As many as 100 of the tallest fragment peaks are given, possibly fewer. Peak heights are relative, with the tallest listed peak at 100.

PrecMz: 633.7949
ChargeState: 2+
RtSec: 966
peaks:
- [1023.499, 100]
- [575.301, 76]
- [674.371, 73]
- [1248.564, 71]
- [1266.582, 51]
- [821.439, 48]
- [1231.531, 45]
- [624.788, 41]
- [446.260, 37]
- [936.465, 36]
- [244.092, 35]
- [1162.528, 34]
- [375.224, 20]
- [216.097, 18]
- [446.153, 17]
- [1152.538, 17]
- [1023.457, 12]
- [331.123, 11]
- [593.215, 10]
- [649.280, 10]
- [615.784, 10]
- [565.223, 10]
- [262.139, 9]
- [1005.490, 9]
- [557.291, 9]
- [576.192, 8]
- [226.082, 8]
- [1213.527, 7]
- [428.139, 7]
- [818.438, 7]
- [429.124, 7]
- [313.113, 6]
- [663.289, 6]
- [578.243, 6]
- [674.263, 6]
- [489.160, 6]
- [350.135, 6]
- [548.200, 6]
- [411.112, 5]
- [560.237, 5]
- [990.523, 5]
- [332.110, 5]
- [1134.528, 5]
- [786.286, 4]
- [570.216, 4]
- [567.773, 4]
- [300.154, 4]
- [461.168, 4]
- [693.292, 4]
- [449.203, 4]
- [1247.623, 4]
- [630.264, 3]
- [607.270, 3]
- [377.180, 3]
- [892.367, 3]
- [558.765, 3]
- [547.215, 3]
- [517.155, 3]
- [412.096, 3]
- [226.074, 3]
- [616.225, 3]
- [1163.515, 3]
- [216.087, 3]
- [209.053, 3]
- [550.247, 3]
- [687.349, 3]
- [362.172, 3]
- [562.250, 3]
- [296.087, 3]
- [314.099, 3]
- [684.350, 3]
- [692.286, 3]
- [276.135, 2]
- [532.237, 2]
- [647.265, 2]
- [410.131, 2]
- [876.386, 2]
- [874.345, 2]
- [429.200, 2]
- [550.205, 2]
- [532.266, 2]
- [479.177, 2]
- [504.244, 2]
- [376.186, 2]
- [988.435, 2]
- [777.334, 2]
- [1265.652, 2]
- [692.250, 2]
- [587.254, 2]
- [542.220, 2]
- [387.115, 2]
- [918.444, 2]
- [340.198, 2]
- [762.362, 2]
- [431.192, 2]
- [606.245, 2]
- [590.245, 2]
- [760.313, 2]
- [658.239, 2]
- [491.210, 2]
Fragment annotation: 262.139 y2 +DK, 375.224 y3 +L, 446.260 y4 +A, 575.301 y5 +E, 674.371 y6 +V, 821.439 y7 +F, 936.465 y8 +D, 1023.499 y9 +S, 1152.538 y10 +E, 244.092 b2 +NE, 331.123 b3 +S, 446.153 b4 +D, 593.215 b5 +F, 692.286 b6 +V, 892.367 b8 +EA, 557.291 y5-H2O, 1005.490 y9-H2O, 1134.528 y10-H2O, 567.773 y10-H2O^2, 226.082 b2-H2O, 313.113 b3-H2O, 314.099 b3-NH3, 428.139 b4-H2O, 429.124 b4-NH3, 576.192 b5-NH3, 216.097 a2, 565.223 a5, 624.788 precursor-H2O^2, 1266.582 precursor, 300.154 int(VEA), 332.110 int(ESD), 350.135 int(SDF), 362.172 int(DFV), 376.186 int(FVE), 429.200 int(EALD), 449.203 int(SDFV), 479.177 int(ESDF), 491.210 int(DFVE)
Candidates:
#1 NESDFVEALDK, 99%
Modified residues: none | Molecular formula: C54H83N13O22 | Monoisotopic mass: 1265.5776 Da | Precursor error: -1.8 ppm | Explained intensity: 66% | From protein: Vacuolar transporter chaperone 3 complex subunit 3 (VTC3, Q02725) | Protein positions: 48-58 | Precursor neutral mass: 1265.575 Da | Stretches of unproven order: D10-K11

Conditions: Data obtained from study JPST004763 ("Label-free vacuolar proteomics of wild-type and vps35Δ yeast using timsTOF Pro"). This sample is of Saccharomyces cerevisiae origin. Experimental condition: strain: BY4741; material: isolated vacuoles; genotype: vps35 deletion; time: stationary phase. Proteins were proteolysed with trypsin. These spectra were measured on timsTOF Pro.